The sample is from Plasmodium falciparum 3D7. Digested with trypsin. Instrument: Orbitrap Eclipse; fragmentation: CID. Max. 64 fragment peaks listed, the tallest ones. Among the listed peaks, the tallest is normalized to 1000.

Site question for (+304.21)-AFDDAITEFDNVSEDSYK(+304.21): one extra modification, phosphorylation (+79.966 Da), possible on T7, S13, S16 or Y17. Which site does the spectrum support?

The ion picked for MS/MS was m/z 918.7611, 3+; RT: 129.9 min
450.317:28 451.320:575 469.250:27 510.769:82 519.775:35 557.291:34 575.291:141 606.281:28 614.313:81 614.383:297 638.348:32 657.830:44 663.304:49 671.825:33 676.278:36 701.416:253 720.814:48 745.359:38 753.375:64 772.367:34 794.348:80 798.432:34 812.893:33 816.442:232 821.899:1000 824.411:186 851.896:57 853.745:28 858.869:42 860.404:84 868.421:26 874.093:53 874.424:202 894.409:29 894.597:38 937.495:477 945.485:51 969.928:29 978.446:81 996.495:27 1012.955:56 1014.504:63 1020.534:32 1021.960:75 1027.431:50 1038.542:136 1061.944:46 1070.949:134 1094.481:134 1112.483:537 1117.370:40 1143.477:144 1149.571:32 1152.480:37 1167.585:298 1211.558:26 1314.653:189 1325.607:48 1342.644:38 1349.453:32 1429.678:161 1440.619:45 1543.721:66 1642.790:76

There is a fit between y3+ at 701.416, y4+ at 816.442 and y5+ at 945.485 and S13, and none between y3+ at 701.416, y4+ at 816.442 and y5+ at 945.485 and S16. y2+ at 614.383, y3+ at 701.416 and y4+ at 816.442: consistent with S13, not with Y17. y6+ at 1112.483, b8+ at 1167.585 and b9+ at 1314.653 will fit S13 but will not fit T7. Modification site S13, peptide (+304.21)-AFDDAITEFDNVS(+79.97)EDSYK(+304.21).

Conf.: 0.99
Ions assigned: 451.320: y1+, 614.383: y2+, 701.416: y3+, 816.442: y4+, 945.485: y5+, 1112.483: y6+, 1211.558: y7+, 606.281: y7++, 663.304: y8++, 1440.619: y9+, 720.814: y9++, 794.348: y10++, 858.869: y11++, 638.348: b3+, 753.375: b4+, 824.411: b5+, 937.495: b6+, 1038.542: b7+, 1167.585: b8+, 1314.653: b9+, 1429.678: b10+, 1543.721: b11+, 1642.790: b12+, 798.432: y4-H2O+, 1014.504: y6-H3PO4+, 1094.481: y6-H2O+, 557.291: y7-H3PO4++, 614.313: y8-H3PO4++, 1342.644: y9-H3PO4+, 671.825: y9-H3PO4++, 745.359: y10-H3PO4++, 860.404: y12-H3PO4++, 1020.534: b7-H2O+, 1149.571: b8-H2O+